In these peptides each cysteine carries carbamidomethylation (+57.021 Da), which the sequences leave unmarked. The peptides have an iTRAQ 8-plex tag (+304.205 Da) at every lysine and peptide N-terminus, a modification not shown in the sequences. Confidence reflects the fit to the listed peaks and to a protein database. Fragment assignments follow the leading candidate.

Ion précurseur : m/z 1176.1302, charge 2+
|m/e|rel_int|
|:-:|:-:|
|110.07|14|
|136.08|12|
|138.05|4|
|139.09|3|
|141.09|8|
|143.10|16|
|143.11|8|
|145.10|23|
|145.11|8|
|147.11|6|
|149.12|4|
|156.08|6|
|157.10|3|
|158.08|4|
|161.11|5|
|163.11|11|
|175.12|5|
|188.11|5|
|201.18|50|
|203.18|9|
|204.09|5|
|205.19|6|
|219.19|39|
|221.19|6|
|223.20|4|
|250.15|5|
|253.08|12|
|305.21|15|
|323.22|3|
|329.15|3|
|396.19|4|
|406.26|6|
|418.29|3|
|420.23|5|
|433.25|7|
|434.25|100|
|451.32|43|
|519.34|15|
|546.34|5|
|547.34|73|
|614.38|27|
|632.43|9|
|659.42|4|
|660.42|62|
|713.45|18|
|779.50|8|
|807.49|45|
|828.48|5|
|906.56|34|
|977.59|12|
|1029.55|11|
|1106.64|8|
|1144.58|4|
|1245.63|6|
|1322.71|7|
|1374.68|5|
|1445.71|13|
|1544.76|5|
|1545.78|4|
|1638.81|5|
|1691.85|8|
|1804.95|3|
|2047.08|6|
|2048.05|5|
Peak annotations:
y1 +K 451.32
y2 +Y 614.38
y3 +V 713.45
y4 +D 828.48
y6 +SN 1029.55
y7 +D 1144.58
y8 +T 1245.63
y9 +E 1374.68
y10 +A 1445.71
y11 +V 1544.76
y12 +F 1691.85
b1 +E 434.25
b2 +I 547.34
b3 +I 660.42
b4 +F 807.49
b5 +V 906.56
b6 +A 977.59
b7 +E 1106.64
b9 +TD 1322.71
b12 +SND 1638.81
a1 406.26
a2 519.34
a3 632.43
a4 779.50
immonium Y 136.08
intact tag 305.21
Proposed peptide: EIIFVAETDSNDVYK
How sure: confident, 99%
Mods: only the fixed ones | Chemical formula: C92[13C]14H167N23[15N]2O34 | Backbone bonds with an ion: 13 of 14 | From protein: Dolichyl-diphosphooligosaccharide--protein glycosyltransferase subunit 2 (C7M84_014726, A0A3R7QH39) | Position in protein: 476-490

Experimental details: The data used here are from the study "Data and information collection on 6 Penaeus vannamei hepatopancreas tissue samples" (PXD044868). The sample analysed here came from Penaeus vannamei. Experimental condition: material: hepatopancreas; treatment: white spot syndrome virus infection; time: 12 h post infection. Proteolytic enzyme: trypsin. Analysis was carried out on Q Exactive HF.